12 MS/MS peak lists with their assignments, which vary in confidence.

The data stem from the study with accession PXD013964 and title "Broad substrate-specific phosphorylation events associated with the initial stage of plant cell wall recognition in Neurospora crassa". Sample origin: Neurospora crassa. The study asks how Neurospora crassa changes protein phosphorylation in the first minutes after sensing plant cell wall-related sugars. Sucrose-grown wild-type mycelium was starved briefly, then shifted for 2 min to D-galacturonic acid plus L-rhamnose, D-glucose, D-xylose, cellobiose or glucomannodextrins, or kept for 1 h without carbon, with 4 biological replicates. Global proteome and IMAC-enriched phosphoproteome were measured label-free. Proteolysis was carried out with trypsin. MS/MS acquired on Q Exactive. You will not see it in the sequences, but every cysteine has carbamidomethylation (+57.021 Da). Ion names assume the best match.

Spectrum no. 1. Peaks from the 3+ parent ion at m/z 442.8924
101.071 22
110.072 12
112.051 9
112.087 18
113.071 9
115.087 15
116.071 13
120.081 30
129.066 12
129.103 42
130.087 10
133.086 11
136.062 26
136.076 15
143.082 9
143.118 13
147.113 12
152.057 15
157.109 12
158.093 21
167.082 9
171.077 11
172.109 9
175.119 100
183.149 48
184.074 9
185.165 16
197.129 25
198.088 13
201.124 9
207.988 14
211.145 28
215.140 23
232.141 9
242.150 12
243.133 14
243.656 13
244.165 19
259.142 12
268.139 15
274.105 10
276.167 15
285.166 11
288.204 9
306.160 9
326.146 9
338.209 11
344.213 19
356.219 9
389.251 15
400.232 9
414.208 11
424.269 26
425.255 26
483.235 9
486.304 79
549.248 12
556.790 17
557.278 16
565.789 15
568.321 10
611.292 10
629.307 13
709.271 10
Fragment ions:
  175.119 y1
  486.304 y4
  101.071 imm(Q)
  158.093 y1-NH3
  112.087 imm(R-NH3)
  276.167 y2
  389.251 y3
  629.307 b6-H3PO4
  243.656 y4²⁺
  259.142 y2-NH3
  157.109 y1-H2O
  414.208 b4-H3PO4
  709.271 b6-H2O
Rank 1: RSTS[+79.9663]SQLPITR selected as M+1
Estimated probability: 30%
Next best: RS[+79.9663]TSSQLPITR selected as M+1 (prob. 25%); RSTSS[+79.9663]QLPITR selected as M+1 (prob. 20%); RST[+79.9663]SSQLPITR selected as M+1 (prob. 20%)
Measured neutral mass: 1325.655 Da (M+1 peak)

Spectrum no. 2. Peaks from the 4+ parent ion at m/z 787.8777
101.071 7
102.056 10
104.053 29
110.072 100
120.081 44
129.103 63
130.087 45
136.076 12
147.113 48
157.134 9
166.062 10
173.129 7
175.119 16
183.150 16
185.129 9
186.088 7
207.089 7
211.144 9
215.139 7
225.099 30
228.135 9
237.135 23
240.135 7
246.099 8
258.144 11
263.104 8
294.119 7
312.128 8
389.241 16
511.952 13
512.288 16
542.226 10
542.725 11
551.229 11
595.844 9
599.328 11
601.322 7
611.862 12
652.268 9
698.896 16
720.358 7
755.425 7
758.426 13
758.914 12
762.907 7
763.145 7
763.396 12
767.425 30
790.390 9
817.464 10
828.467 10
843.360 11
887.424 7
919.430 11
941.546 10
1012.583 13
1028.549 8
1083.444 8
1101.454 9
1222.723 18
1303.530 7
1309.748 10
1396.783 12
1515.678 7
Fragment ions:
  110.072 imm(H)
  129.103 y1-H2O
  147.113 y1
  130.087 y1-NH3
  767.425 y14²⁺
  225.099 int. HS
  104.053 imm(M)
  237.135 int. VH
  1222.723 y11
  389.241 y3
  512.288 y14³⁺ M+1
  698.896 y13²⁺
  183.150 int. PI-CO
  511.952 y14³⁺
  1012.583 y9
  758.426 y14-H2O²⁺
  611.862 y11²⁺
  1396.783 y13
  758.914 y14-NH3²⁺
  843.360 b9-H3PO4
  551.229 b12-H3PO4²⁺
  258.144 y2-H2O
  1309.748 y12
  102.056 imm(E)
  828.467 y7
  941.546 y8
  185.129 int. AL
  652.268 b14-H3PO4²⁺
  157.134 int. AL-CO
  211.144 int. PI
  1101.454 b12-H3PO4
  1303.530 b14-H3PO4
  1515.678 b16-H3PO4
  601.322 y5
  207.089 int. HS-H2O
Rank 1: S[+79.9663]DSVRGGSDNGSMALVHSSPIALARPDLEK selected as M+2
Estimated probability: 40%
Next best: SDS[+79.9663]VRGGSDNGSMALVHSSPIALARPDLEK selected as M+2 (prob. 25%); SDSVRGGS[+79.9663]DNGSMALVHSSPIALARPDLEK selected as M+2 (prob. 15%); SDSVRGGSDNGS[+79.9663]MALVHSSPIALARPDLEK selected as M+2 (prob. 5%)
Measured neutral mass: 3147.482 Da (M+2 peak)

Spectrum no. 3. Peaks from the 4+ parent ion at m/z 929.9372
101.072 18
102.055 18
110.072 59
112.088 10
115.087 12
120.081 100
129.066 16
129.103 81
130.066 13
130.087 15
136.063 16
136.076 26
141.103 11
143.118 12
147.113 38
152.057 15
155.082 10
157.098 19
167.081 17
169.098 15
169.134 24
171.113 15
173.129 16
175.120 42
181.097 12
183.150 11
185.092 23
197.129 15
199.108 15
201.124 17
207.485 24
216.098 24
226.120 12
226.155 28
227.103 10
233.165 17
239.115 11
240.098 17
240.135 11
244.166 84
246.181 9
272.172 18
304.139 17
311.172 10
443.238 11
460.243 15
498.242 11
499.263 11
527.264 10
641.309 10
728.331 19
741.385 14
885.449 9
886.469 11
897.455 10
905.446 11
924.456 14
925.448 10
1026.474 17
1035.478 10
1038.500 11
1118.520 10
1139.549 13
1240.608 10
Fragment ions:
  120.081 imm(F)
  244.166 y2
  129.103 y1-H2O
  110.072 imm(H)
  147.113 y1
  226.155 y2-H2O
  728.331 b6
  102.055 imm(E)
  233.165 a2
  130.087 y1-NH3
  741.385 y6
  924.456 b8
  1139.549 b10
  499.263 a4
  1038.500 b9
  641.309 b5
  527.264 b4
  112.088 imm(R-NH3)
  311.172 int. PVN
Rank 1: IFEHNSPVNTPSPSAATEEISKNDLES[+79.9663]PERDPK selected as M+1
Estimated probability: 55%
Next best: IFEHNSPVNTPS[+79.9663]PSAATEEISKNDLESPERDPK selected as M+1 (prob. 20%)
Measured neutral mass: 3715.720 Da (M+1 peak)

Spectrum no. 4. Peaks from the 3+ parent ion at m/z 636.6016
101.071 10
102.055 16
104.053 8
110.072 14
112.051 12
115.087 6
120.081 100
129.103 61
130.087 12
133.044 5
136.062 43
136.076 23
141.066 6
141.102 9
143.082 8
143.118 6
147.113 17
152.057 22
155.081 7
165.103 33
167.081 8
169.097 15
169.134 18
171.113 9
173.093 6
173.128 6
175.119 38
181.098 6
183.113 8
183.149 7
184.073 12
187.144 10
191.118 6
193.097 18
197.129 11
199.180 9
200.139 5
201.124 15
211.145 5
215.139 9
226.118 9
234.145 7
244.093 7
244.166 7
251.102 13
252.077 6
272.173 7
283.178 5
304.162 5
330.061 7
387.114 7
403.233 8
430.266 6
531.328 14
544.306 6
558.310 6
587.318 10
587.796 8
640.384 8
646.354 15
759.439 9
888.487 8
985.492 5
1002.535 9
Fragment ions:
  120.081 imm(F)
  175.119 y1
  102.055 imm(E)
  646.354 y5
  531.328 y4
  759.439 y6
  1002.535 y8
  403.233 y3
  888.487 y7
  558.310 y9²⁺
  133.044 imm(C(cam))
  304.162 y2
  985.492 y8-NH3
Rank 1: FCDS[+79.9663]SDLNELDKVER selected as M+1
Estimated probability: 55%
Next best: FCDSS[+79.9663]DLNELDKVER selected as M+1 (prob. 45%)
Measured neutral mass: 1906.783 Da (M+1 peak)

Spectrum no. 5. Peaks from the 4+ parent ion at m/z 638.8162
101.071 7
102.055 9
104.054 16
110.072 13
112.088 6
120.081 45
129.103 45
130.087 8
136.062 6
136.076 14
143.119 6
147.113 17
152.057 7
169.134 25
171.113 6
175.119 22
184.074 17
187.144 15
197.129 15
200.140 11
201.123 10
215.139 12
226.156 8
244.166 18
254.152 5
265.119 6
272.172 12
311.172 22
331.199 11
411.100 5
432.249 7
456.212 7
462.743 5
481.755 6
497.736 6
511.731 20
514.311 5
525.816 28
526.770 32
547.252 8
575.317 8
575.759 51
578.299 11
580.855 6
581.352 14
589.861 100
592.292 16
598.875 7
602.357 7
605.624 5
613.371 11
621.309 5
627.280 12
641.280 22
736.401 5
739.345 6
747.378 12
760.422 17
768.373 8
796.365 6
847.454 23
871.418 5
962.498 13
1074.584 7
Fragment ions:
  575.759 b11²⁺
  129.103 y1-H2O
  526.770 b11-H3PO4²⁺
  847.454 y9
  641.280 b12²⁺
  311.172 int. PVN
  511.731 b9²⁺
  244.166 y2
  147.113 y1
  760.422 y8
  104.054 imm(M)
  592.292 b12-H3PO4²⁺
  747.378 b15-H3PO4²⁺
  331.199 y3
  547.252 b10²⁺
  130.087 y1-NH3
  226.156 y2-H2O
  602.357 y6
  432.249 y4
  101.071 imm(Q)
  1074.584 y11
  739.345 b14²⁺
  796.365 b15²⁺
  112.088 imm(R-NH3)
  462.743 b9-H3PO4²⁺
Rank 1: RRQSS[+79.9663]AAGQAGMPVNLSGTGLTSPK selected as M+1
Estimated probability: 50%
Next best: RRQS[+79.9663]SAAGQAGMPVNLSGTGLTSPK selected as M+1 (prob. 45%)
Measured neutral mass: 2551.236 Da (M+1 peak)

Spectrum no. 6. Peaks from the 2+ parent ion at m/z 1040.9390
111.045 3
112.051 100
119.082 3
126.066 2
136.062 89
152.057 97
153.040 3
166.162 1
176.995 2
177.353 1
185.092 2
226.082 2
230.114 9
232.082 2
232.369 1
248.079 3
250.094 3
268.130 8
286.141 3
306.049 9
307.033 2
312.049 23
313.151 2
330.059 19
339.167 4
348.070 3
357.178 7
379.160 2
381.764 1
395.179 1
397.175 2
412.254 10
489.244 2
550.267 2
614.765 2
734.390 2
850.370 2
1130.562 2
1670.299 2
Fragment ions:
  412.254 y4
  230.114 b2
  614.765 y12-H3PO4²⁺
  850.370 y8
  397.175 b4-NH3
Rank 1: TQPSTAPAPPS[+79.9663]DPSSS[+79.9663]PPAK selected as M+1
Estimated probability: 20%
Next best: TQPST[+79.9663]APAPPSDPSSS[+79.9663]PPAK selected as M+1 (prob. 10%); TQPS[+79.9663]TAPAPPSDPSSS[+79.9663]PPAK selected as M+1 (prob. 5%); TQPSTAPAPPS[+79.9663]DPSS[+79.9663]SPPAK selected as M+1 (prob. 5%)
Measured neutral mass: 2079.863 Da (M+1 peak)

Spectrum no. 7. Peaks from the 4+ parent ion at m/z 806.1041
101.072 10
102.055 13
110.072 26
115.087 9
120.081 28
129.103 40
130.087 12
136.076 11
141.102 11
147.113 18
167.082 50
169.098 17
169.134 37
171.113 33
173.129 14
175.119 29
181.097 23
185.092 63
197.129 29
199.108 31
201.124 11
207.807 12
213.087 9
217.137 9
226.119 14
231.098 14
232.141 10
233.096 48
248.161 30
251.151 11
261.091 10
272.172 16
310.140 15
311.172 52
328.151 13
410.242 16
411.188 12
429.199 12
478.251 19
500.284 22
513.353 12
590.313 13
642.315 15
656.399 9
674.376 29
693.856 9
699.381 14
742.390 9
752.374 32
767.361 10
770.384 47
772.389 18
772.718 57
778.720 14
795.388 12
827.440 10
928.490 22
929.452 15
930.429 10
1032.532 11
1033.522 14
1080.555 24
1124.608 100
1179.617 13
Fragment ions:
  233.096 a2
  129.103 y1-H2O
  248.161 y2
  674.376 y6
  110.072 imm(H)
  478.251 y4
  147.113 y1
  102.055 a1
  130.087 y1-NH3
  261.091 b2
  101.072 imm(Q)
Rank 1: EMPTETVQEVTHEHEKEDAASS[+79.9663]PVTETK selected as M+2
Estimated probability: 20%
Next best: EMPTETVQEVTHEHEKEDAAS[+79.9663]SPVTETK selected as M+2 (prob. 15%); EMPT[+79.9663]ETVQEVTHEHEKEDAASSPVTETK selected as M+2 (prob. 10%); EMPTET[+79.9663]VQEVTHEHEKEDAASSPVTETK selected as M+2 (prob. 10%)
Measured neutral mass: 3220.387 Da (M+2 peak)

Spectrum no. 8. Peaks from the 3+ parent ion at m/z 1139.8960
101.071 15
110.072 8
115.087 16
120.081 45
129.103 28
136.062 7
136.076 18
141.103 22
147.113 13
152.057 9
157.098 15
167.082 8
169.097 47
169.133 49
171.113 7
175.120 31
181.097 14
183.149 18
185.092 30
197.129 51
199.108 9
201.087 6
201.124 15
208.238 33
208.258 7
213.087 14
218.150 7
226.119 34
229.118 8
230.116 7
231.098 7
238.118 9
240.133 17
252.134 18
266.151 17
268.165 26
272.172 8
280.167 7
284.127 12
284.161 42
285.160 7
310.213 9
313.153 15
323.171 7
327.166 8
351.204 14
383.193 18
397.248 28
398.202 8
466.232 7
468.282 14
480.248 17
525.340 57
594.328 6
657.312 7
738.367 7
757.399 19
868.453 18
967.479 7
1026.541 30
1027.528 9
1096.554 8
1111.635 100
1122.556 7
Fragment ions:
  525.340 y5
  120.081 imm(F)
  284.161 b3
  185.092 b2
  129.103 y1-H2O
  397.248 b4
  266.151 b3-H2O
  101.071 imm(Q)
  313.153 int. PQS
  201.124 y2-NH3
  157.098 a2
  468.282 b5
  147.113 y1
  310.213 int. PVL
  167.082 b2-H2O
  110.072 imm(H)
  218.150 y2
Rank 1: SPVLAPQSWGGSAQPDPSQFPPTHGAIT[+79.9663]PPIAK selected as M+1
Estimated probability: 45%
Next best: SPVLAPQSWGGSAQPDPSQFPPT[+79.9663]HGAITPPIAK selected as M+1 (prob. 10%)
Measured neutral mass: 3416.666 Da (M+1 peak)

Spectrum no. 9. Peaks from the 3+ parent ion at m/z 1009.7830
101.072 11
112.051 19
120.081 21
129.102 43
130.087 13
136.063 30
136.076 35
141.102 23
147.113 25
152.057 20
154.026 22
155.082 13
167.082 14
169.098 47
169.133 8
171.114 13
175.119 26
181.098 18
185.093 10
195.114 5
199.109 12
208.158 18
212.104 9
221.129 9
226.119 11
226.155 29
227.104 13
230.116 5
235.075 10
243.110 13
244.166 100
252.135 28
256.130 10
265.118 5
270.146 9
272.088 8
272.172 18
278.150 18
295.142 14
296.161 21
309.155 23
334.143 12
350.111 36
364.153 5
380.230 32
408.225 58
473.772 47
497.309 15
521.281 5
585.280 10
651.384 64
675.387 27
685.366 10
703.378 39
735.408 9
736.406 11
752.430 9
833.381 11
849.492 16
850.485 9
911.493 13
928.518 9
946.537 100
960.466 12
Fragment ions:
  946.537 y10
  244.166 y2
  651.384 y7
  408.225 int. PGPGV
  473.772 y10²⁺
  169.098 b2
  129.102 y1-H2O
  350.111 b3
  136.076 imm(Y)
  226.155 y2-H2O
  252.135 b3-H3PO4
  147.113 y1
  141.102 a2
  309.155 int. PGPG
  120.081 imm(F)
  296.161 int. PPT
  278.150 int. PPT-H2O
  181.098 int. PT-H2O
  849.492 y9
  497.309 y5
  155.082 int. PG
  243.110 int. NQ
  171.114 int. PT-CO
  130.087 y1-NH3
  199.109 int. PT
  101.072 imm(Q)
  736.406 y8-NH3 M+1
  256.130 int. TPG
  735.408 y8-NH3
  752.430 y8
  212.104 int. PN
  928.518 y10-H2O
  195.114 int. PP
Rank 1: APT[+79.9663]PNGENGKNQYT[+79.9663]FDSVPPTPGPGVPK selected as M+1
Estimated probability: 35%
Next best: APTPNGENGKNQYT[+79.9663]FDS[+79.9663]VPPTPGPGVPK selected as M+1 (prob. 25%); APT[+79.9663]PNGENGKNQYTFDS[+79.9663]VPPTPGPGVPK selected as M+1 (prob. 15%); APTPNGENGKNQY[+79.9663]T[+79.9663]FDSVPPTPGPGVPK selected as M+1 (prob. 5%)
Measured neutral mass: 3026.327 Da (M+1 peak)

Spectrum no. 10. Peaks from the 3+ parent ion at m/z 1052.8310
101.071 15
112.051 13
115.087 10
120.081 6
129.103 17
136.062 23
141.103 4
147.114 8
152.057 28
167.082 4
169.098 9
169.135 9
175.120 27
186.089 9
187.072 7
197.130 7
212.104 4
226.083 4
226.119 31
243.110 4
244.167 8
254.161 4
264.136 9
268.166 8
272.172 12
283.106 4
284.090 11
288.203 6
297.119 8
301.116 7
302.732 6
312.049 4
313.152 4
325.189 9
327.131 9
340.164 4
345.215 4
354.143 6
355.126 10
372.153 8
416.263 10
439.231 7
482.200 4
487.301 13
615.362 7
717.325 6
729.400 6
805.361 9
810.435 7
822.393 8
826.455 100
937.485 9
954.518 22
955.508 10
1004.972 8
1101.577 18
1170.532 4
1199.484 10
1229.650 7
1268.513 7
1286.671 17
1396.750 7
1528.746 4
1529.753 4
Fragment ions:
  826.455 y7
  226.119 int. QP
  175.120 y1
  954.518 y8
  1101.577 y9
  1286.671 y11
  101.071 a1
  487.301 y4
  284.090 b3-NH3
  1199.484 b11-NH3
  416.263 y3
  355.126 b4-NH3
  186.089 b2
  937.485 y8-NH3
  805.361 b15-H2O²⁺
  169.098 int. PA
  325.189 int. PQV
  822.393 b8-H3PO4
  372.153 b4
  615.362 y5
  301.116 b3
  187.072 int. DA
  439.231 int. PQVN
  1229.650 y10
  120.081 imm(F)
  729.400 y6
  354.143 b4-H2O
  288.203 y2
  254.161 int. PR
  283.106 b3-H2O
  243.110 int. NQ
  482.200 b5-H2O
  141.103 int. PA-CO
  313.152 int. QSP
  1529.753 b15-H3PO4
  1528.746 y13
  340.164 int. QPN
  212.104 int. PN
Rank 1: QGDAQPRS[+79.9663]PAQSPQVNQGQFQPNQAQIR selected as M+1
Estimated probability: 90%
Next best: QGDAQPRSPAQS[+79.9663]PQVNQGQFQPNQAQIR selected as M+1 (prob. 10%)
Matched intensity: 65% | Bond coverage: 15 of 27 | Measured neutral mass: 3155.471 Da (M+1 peak)

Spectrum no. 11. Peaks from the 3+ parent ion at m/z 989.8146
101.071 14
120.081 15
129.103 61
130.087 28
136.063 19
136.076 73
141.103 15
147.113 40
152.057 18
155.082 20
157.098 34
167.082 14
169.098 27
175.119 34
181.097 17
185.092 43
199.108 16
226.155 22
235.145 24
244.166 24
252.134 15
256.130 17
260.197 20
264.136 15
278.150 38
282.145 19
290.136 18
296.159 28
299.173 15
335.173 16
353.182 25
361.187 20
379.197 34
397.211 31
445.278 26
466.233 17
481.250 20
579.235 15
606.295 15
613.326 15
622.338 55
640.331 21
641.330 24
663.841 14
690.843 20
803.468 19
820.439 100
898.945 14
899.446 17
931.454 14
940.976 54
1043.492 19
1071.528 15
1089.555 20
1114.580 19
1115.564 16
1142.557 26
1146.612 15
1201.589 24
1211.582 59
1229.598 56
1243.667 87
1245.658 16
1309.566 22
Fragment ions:
  820.439 y17²⁺
  1243.667 y13
  136.076 imm(Y)
  129.103 y1-H2O
  1229.598 b12-H3PO4
  622.338 y13²⁺
  185.092 int. PS
  147.113 y1
  278.150 int. PPT-H2O
  157.098 int. PS-CO
  397.211 int. PPTT
  130.087 y1-NH3
  296.159 int. PPT
  1142.557 b11-H3PO4
  445.278 y4
  1309.566 b12-H2O
  155.082 int. PG
  481.250 b5-H3PO4
  260.197 y2
  282.145 int. SPP
  803.468 y8
  1043.492 b10-H3PO4
  256.130 int. TPG
  181.097 int. PT-H2O
  199.108 int. PT
  579.235 b5
  264.136 int. SPP-H2O
  1146.612 y12
  613.326 y13-H2O²⁺
  299.173 int. AIN
  101.071 imm(Q)
  167.082 int. PS-H2O
Rank 1: AS[+79.9663]PSRPNSTYVSPPTTPGTGQSSAINALK selected as M+1
Estimated probability: 65%
Next best: ASPS[+79.9663]RPNSTYVSPPTTPGTGQSSAINALK selected as M+1 (prob. 20%)
Measured neutral mass: 2966.422 Da (M+1 peak)

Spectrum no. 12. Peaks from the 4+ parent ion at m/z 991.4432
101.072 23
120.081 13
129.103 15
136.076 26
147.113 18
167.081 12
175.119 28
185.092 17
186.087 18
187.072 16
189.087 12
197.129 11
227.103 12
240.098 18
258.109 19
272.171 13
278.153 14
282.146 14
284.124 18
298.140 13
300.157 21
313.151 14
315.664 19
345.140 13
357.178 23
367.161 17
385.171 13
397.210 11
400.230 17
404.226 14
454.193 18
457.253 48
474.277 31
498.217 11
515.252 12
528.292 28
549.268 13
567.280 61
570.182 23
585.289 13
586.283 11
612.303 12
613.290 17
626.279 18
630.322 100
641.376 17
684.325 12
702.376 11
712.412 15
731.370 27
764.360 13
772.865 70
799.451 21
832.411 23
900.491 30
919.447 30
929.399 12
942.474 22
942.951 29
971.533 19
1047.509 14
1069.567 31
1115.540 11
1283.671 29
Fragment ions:
  630.322 y5
  772.865 y14²⁺
  919.447 y8
  175.119 y1
  731.370 y6
  136.076 imm(Y)
  101.072 imm(Q)
  832.411 y7
  570.182 b5
  357.178 b4-H3PO4
  300.157 int. TTP
  258.109 b3-H3PO4
  315.664 y5²⁺
  626.279 int. PPSSEQ
  613.290 y5-NH3
  1047.509 y9
  282.146 int. PPS
  404.226 y3
  585.289 b6-H3PO4
  345.140 int. TEN
  189.087 b2
  612.303 int. PSLGQE
  498.217 int. PPSSE
Rank 1: STS[+79.9663]VDLPSLGQEGMEYANITENPPSSEQSTTPEQTR selected as M+2
Estimated probability: 55%
Next best: S[+79.9663]TSVDLPSLGQEGMEYANITENPPSSEQSTTPEQTR selected as M+2 (prob. 10%); STSVDLPS[+79.9663]LGQEGMEYANITENPPSSEQSTTPEQTR selected as M+2 (prob. 5%); ST[+79.9663]SVDLPSLGQEGMEYANITENPPSSEQSTTPEQTR selected as M+2 (prob. 5%)
Measured neutral mass: 3961.744 Da (M+2 peak)